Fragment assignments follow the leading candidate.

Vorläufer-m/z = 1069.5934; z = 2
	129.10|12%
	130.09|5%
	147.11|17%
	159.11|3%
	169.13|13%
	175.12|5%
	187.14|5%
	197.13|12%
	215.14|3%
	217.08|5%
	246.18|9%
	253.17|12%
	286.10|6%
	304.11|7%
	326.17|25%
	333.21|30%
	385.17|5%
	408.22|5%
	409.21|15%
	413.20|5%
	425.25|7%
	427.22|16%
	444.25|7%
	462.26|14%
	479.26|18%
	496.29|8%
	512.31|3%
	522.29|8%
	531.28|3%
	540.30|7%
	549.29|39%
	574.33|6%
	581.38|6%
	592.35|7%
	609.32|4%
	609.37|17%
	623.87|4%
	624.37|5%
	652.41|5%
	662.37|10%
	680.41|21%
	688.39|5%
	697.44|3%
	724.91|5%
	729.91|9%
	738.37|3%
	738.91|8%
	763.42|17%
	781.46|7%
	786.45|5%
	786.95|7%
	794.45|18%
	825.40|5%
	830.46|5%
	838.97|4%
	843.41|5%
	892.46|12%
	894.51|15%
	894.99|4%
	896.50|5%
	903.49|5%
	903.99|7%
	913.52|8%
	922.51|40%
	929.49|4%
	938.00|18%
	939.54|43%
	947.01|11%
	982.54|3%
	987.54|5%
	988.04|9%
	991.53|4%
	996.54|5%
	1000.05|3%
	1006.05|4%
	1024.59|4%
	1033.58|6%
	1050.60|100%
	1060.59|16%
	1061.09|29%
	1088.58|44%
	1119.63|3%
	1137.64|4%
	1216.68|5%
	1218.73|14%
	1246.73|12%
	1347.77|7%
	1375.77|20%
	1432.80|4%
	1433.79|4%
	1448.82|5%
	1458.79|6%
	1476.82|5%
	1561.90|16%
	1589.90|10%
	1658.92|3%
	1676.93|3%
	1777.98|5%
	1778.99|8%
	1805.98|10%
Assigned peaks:
129.10  y1-H2O
130.09  y1-NH3
147.11  y1
169.13  internal-PV-CO
187.14  internal-TI-CO
197.13  internal-PV
215.14  internal-TI
217.08  internal-SE
246.18  y2
286.10  internal-SES-H2O
304.11  internal-SES
326.17  internal-PVE
333.21  y3
408.22  b3-NH3
425.25  b3
427.22  internal-PVET
444.25  y4-H2O
462.26  y4
479.26  b4-NH3
496.29  b4
531.28  y5-H2O
540.30  internal-PVETI
549.29  y5
574.33  b10++
581.38  a5
592.35  b5-NH3
609.37  b5
623.87  b11++
624.37  b11++ iso1
652.41  a6
662.37  y6
680.41  b6
688.39  b12++
738.91  b13++
763.42  y7
786.45  b14-H2O++
786.95  b14-NH3++
794.45  b7
830.46  b15-NH3++
838.97  b15++
892.46  y8
894.51  a8
894.99  b16-NH3++
903.49  b16++
903.99  b16++ iso1
922.51  b8
938.00  b17-H2O++
947.01  b17++
987.54  b18-H2O++
988.04  b18-H2O++ iso1
991.53  y9
996.54  b18++
1000.05  y18++
1033.58  b9-NH3
1050.60  b9
1060.59  prec-H2O++
1061.09  prec-NH3++
1088.58  y10
1216.68  y11
1218.73  a11
1246.73  b11
1347.77  a12
1375.77  b12
1448.82  a13
1458.79  y13
1476.82  b13
1561.90  a14
1589.90  b14
1658.92  b15-H2O
1676.93  b15
1777.98  a16
1778.99  a16 iso1
1805.98  b16
Candidate: (+26)-LREALANQKPVETISESVK (0.75)
Measured neutral mass: 2137.172 Da

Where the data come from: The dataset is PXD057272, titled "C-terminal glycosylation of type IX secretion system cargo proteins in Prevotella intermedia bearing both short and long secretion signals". The analysed material came from Prevotella intermedia ATCC 25611 = DSM 20706. Sample conditions: strain: ATCC 25611; medium: brain-heart infusion and tryptic soy broth with hemin, vitamin K and cysteine; time: 24 h growth. The peptides come from proteins digested with trypsin. Instrument = Orbitrap Fusion Lumos.